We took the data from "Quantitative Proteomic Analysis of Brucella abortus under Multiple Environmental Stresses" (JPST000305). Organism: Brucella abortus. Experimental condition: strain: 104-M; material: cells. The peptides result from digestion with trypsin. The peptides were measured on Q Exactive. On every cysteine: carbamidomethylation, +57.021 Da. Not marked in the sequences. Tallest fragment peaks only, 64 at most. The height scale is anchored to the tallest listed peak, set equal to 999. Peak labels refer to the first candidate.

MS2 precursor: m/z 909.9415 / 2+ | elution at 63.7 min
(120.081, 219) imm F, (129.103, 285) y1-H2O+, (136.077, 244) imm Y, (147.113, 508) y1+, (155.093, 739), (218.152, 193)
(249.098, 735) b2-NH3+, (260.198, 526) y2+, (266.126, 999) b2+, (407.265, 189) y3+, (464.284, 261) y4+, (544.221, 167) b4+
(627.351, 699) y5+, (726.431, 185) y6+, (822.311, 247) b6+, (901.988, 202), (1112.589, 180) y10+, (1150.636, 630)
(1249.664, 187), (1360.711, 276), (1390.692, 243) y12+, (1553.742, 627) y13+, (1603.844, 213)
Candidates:
1. HQYDYDVATVYGFLK | 0.99
Formula: C86H119N19O25
Theoretical neutral mass: 1817.8625 Da
Precursor error: +3.3 ppm
Matched intensity: 72%
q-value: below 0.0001
Source protein: Xylose isomerase (xylA, Q57EI4)
Neutral mass: 1817.868 Da